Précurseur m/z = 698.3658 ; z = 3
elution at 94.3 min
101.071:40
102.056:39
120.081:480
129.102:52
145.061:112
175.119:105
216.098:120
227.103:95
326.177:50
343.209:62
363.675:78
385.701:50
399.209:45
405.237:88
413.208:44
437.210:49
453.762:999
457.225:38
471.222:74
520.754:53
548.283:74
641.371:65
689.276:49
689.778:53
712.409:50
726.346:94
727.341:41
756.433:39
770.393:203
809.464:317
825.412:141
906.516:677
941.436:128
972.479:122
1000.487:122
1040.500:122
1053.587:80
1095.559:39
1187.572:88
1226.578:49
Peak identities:
175.12  y1
343.21  y3
641.37  y6
712.41  y7
809.46  y8
405.24  y8++
906.52  y9
453.76  y9++
1053.59  y10
145.06  b2
216.10  b3
941.44  b10
471.22  b10++
1040.50  b11
520.75  b11++
1187.57  b12
101.07  imm. Q
102.06  imm. E
120.08  imm. F
Putative IDs:
#1 SGAPGDKEAQVFPPANALPAR, 0.99
Mods: none
Molecular formula: C92H145N27O29
Error: +2.6 ppm
Bond coverage: 10 of 20
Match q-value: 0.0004
From protein: Phosphoinositide-3-kinase-interacting protein 1 (Pik3ip1, Q7TMJ8)
Position in protein: 121-141
Protein's organism: Mus musculus
Observed mass: 2092.076 Da
Residues whose order the peaks leave open: S1-G2, P4-Q10, N16-L18, P19-A20

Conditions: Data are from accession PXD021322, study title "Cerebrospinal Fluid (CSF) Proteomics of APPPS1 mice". Organism of origin: Mus musculus. Protease for the digest: trypsin. Spectra were recorded on Q Exactive using HCD fragmentation.